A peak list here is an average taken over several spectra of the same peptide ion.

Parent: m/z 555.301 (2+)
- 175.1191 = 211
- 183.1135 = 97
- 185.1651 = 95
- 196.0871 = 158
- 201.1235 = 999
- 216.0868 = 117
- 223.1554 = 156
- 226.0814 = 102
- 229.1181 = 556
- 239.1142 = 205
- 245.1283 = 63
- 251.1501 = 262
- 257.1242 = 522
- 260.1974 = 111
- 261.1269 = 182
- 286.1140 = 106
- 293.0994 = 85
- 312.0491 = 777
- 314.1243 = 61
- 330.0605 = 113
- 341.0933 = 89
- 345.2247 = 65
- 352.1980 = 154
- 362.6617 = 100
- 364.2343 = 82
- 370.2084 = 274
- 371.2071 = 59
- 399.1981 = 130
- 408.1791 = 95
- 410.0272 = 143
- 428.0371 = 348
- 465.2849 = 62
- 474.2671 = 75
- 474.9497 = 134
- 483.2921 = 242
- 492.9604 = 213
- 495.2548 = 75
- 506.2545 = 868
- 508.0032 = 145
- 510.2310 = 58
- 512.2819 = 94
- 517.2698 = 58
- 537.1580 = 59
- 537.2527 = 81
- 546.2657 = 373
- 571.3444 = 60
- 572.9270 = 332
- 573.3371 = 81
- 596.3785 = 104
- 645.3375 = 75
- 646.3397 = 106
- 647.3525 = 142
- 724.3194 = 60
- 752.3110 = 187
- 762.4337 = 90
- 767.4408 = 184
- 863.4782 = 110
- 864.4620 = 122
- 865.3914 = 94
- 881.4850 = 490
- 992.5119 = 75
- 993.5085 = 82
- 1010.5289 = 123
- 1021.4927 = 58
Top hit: VENGNIILHT
Posterior probability: 99%
Lower-ranked matches: none
PTMs: none
Explained intensity: 40%
Bond coverage: 7 of 9
Taxon: Escherichia coli
Residues the ladder does not order: G4-N5, H9-T10
Explained peaks: 257.1242 (y2), 370.2084 (y3), 483.2921 (y4), 596.3785 (y5), 767.4408 (y7), 881.4850 (y8), 1010.5289 (y9), 229.1181 (b2), 239.1142 (y2-H2O), 352.1980 (y3-H2O), 465.2849 (y4-H2O), 863.4782 (y8-H2O), 864.4620 (y8-NH3), 992.5119 (y9-H2O), 993.5085 (y9-NH3), 201.1235 (a2), 286.1140 (NGN internal), 364.2343 (ILH internal), 399.1981 (NGNI internal), 371.2071 (y3 M+1)

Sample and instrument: Species sampled: Escherichia coli. Precursor fragmentation: HCD.